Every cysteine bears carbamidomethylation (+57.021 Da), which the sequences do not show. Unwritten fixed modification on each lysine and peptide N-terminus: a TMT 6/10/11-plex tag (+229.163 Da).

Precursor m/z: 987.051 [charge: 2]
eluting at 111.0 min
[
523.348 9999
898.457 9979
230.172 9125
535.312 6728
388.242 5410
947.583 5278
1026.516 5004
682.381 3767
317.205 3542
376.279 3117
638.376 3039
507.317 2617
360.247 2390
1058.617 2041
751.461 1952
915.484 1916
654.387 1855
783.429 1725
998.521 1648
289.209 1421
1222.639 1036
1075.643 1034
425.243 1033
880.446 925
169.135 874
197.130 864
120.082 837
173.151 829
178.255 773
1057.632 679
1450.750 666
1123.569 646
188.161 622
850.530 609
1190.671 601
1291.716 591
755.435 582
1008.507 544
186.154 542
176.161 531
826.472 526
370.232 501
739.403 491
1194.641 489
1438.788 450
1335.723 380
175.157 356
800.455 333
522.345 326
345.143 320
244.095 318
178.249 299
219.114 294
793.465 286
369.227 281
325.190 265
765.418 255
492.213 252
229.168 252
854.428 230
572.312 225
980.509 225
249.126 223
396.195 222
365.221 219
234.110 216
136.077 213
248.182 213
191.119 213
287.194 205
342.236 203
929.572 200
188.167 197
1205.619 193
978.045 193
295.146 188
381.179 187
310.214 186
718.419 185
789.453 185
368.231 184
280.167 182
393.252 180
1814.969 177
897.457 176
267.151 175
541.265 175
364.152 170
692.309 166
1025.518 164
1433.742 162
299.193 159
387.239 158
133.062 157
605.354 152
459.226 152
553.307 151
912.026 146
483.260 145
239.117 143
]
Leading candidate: SAFFTDQPVIDFK
Confidence in the match: near certain
Close rivals: nothing close
Modifications: only the fixed ones; Calculated mass: 1972.0712 Da; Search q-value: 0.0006; Measured neutral mass: 1972.087 Da; Termini: one end was not made by the enzyme; Stretches of unproven order: none
Assigned peaks: Imm-F at 120.08, int(PV-28) at 169.14, int(AF-28) at 191.12, int(PV) at 197.13, int(AF) at 219.11, whole tag at 230.17, int(DQ) at 244.10, int(FT) at 249.13, int(FF-28) at 267.15, a1 at 289.21, int(FF) at 295.15, int(PVI) at 310.21, b1 at 317.21, int(QPV) at 325.19, int(TDQ) at 345.14, a2 at 360.25, int(FTD) at 364.15, b2-18 at 370.23, y1 at 376.28, b2 at 388.24, int(FFT) at 396.20, int(PVID) at 425.24, int(FTDQ) at 492.21, a3 at 507.32, y2 at 523.35, b3 at 535.31, int(PVIDF) at 572.31, y3 at 638.38, a4 at 654.39, b4 at 682.38, y4 at 751.46, a5 at 755.44, b5-18 at 765.42, b5 at 783.43, y5 at 850.53, b6-18 at 880.45, b6 at 898.46, y6-18 at 929.57, y6 at 947.58, parent-18^2 at 978.05, a7 at 998.52, b7-18 at 1008.51, b7 at 1026.52, y7-18 at 1057.63, y7-17 at 1058.62, y7 at 1075.64, b8 at 1123.57, y8 at 1190.67, a9 at 1194.64, b9-17 at 1205.62, b9 at 1222.64, y9 at 1291.72, b10 at 1335.72, y10 at 1438.79, b11 at 1450.75

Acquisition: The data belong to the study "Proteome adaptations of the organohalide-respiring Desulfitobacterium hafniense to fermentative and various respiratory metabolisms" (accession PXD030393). The sample analysed here came from Desulfitobacterium hafniense DCB-2. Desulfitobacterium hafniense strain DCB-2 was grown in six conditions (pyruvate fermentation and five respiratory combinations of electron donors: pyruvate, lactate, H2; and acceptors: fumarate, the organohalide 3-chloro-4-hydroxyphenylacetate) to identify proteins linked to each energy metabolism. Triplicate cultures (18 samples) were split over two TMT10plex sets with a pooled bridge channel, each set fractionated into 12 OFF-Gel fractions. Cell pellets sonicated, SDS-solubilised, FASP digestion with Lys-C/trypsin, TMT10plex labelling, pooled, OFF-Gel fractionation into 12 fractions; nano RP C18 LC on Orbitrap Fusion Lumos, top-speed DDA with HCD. Recorded for this sample: strain: DCB-2; material: cells; extract: OFF-Gel peptide fraction; fraction: 01. The protease here was trypsin. The measurements used Orbitrap Fusion Lumos as the mass spectrometer and HCD for fragmentation.